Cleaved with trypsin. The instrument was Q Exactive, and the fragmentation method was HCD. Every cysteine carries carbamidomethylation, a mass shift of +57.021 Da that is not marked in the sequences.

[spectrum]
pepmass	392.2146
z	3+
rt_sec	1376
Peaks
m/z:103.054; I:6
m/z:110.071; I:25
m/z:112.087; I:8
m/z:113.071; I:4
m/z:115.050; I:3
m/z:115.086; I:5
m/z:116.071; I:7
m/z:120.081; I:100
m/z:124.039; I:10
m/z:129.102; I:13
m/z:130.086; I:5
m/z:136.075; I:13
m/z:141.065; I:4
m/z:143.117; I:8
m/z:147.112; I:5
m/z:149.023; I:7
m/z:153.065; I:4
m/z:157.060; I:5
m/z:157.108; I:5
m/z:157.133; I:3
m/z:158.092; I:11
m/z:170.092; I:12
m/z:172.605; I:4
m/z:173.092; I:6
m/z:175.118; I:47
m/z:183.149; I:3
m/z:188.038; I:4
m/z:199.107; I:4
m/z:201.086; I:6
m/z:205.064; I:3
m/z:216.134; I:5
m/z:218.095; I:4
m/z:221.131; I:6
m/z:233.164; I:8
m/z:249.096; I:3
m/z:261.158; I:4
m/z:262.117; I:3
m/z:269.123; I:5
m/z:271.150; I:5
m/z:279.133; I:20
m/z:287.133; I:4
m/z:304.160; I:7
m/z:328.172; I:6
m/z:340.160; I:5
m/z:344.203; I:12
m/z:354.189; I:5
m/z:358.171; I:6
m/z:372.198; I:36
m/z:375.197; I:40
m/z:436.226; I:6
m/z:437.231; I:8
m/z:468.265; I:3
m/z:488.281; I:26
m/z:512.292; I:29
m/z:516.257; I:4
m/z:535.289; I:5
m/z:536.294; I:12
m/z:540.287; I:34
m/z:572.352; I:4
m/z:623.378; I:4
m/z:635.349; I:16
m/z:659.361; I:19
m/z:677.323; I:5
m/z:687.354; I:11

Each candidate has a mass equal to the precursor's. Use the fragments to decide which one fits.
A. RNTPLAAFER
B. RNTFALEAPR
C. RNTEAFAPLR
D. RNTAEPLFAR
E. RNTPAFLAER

Which one? E, RNTPAFLAER. Compare the matched b and y ions: 4 for A, 3 for B, 3 for C, 3 for D and 9 for E.

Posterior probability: 0.99
What each peak is: immonium F at 120.081 | y1+ at 175.118 | y3+ at 375.197 | b3+ at 372.198 | b5+ at 540.287 | a5+ at 512.292 | y4+ at 488.281 | a6+ at 659.361 | y5+ at 635.349 | a3+ at 344.203 | y1-NH3+ at 158.092 | b6+ at 687.354 | int(FL-CO) at 233.164 | immonium R-NH3 at 112.087 | y2+ at 304.160 | int(AE) at 201.086 | y3-NH3+ at 358.171 | int(AE-CO) at 173.092 | b2+ at 271.150 | y1-H2O+ at 157.108 | b3-H2O+ at 354.189 | y2-NH3+ at 287.133 | int(TP) at 199.107 | int(FL) at 261.158